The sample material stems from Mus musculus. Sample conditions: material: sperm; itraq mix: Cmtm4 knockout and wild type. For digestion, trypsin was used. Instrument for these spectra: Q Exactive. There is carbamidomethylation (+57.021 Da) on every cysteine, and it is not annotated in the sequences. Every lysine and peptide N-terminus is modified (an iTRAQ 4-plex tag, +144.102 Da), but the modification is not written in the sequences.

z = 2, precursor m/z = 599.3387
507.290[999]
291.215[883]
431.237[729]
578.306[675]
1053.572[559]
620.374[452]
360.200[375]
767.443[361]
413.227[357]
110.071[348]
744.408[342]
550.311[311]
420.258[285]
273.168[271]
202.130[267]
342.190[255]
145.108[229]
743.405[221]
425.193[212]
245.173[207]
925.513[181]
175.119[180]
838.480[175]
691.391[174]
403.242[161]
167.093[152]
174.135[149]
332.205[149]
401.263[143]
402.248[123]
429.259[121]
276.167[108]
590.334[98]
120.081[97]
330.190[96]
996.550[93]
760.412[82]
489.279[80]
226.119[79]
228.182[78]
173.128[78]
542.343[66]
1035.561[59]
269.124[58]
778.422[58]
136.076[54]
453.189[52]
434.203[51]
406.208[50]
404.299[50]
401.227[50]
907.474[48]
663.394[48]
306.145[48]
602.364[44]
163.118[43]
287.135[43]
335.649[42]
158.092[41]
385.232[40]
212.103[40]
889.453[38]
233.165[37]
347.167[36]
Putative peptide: GASAFISEK
Probability: 99%
Elemental formula: C48[13C]6H88N12[15N]2O16
Monoisotopic mass: 1196.6645 Da
Precursor error: -1.4 ppm
Bond coverage: 8 of 8
Protein match: Fibrous sheath-interacting protein 2 (Fsip2, A2ARZ3)
Position in protein: 1129-1137
Observed mass: 1196.663 Da
Residues the ladder does not order: none
Peak labels: y1 291.215, y2 420.258, y3 507.290, y4 620.374, y5 767.443, y6 838.480, y7 925.513, y8 996.550, b1 202.130, b2 273.168, b3 360.200, b4 431.237, b5 578.306, b6 691.391, b7 778.422, y2-H2O 402.248, y3-H2O 489.279, y4-H2O 602.364, b3-H2O 342.190, b4-H2O 413.227, b7-H2O 760.412, b8-H2O 889.453, a1 174.135, a2 245.173, a3 332.205, a4 403.242, a5 550.311, a6 663.394, parent-H2O^2+ 590.334, internal-SAF 306.145, imm F 120.081, whole tag 145.108